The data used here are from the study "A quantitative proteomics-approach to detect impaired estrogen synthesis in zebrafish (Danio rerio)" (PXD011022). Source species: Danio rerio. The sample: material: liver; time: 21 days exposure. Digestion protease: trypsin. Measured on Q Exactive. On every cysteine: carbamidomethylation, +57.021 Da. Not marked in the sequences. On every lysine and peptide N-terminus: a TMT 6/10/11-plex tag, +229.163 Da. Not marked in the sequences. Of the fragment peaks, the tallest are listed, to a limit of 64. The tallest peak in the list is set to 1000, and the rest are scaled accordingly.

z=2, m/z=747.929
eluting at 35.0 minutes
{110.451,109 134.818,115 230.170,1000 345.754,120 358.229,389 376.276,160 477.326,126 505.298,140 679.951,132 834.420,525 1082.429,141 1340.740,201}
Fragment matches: 376.276 = y1+ | 477.326 = y2+ | 358.229 = b1+ | 505.298 = b2+ | 834.420 = b5+ | 230.170 = intact tag
Best candidate: QFAEEIATK
Chance of being right: 99%
Molecular formula: C62[13C]8H113N13[15N]2O20
Theoretical neutral mass: 1493.8495 Da
Matched intensity: 74%
Bonds covered: 5 of 8
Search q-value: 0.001
Protein's organism: Danio rerio
Observed mass: 1493.843 Da
Residues whose order the peaks leave open: A3-E5, I6-A7